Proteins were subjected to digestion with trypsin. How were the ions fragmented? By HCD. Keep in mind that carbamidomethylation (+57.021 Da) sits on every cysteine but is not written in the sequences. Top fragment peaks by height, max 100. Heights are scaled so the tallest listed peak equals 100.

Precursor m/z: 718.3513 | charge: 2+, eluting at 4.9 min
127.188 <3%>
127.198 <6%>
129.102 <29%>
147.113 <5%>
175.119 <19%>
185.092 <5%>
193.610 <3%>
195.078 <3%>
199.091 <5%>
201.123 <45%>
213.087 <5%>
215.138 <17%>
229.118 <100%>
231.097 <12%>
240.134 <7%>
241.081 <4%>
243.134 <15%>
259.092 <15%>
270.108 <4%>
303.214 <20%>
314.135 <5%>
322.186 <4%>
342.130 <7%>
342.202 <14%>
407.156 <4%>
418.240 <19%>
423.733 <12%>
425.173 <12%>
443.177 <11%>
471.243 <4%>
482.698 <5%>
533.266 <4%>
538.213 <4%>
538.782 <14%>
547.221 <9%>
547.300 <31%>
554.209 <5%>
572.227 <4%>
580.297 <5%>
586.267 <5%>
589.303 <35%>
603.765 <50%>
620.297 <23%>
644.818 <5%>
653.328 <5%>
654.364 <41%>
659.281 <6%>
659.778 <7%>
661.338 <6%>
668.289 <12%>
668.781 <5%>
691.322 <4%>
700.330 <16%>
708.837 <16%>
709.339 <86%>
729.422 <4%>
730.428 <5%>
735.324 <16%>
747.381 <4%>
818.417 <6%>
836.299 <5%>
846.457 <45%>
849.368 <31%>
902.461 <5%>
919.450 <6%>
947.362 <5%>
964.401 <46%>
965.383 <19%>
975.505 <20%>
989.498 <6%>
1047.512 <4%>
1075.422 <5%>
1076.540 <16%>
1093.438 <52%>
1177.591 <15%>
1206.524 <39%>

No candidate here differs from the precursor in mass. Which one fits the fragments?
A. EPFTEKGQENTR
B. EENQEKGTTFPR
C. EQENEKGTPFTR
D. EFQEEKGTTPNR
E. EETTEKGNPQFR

EETTEKGNPQFR, listed as E. How many b and y ions does each candidate match? 1 for A, 4 for B, 1 for C, 3 for D and 12 for E.

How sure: 90%
Peak labels: {"709.339": "parent-H2O^2", "846.457": "y7", "589.303": "y10^2", "547.300": "y4", "975.505": "y8", "175.119": "y1", "1076.540": "y9", "1177.591": "y10", "259.092": "b2", "538.782": "y9^2", "423.733": "y7^2", "231.097": "a2", "443.177": "b4-H2O", "342.130": "b3-H2O", "661.338": "y5", "580.297": "y10-H2O^2", "644.818": "y11-H2O^2", "572.227": "b5-H2O", "322.186": "y2", "241.081": "b2-H2O"}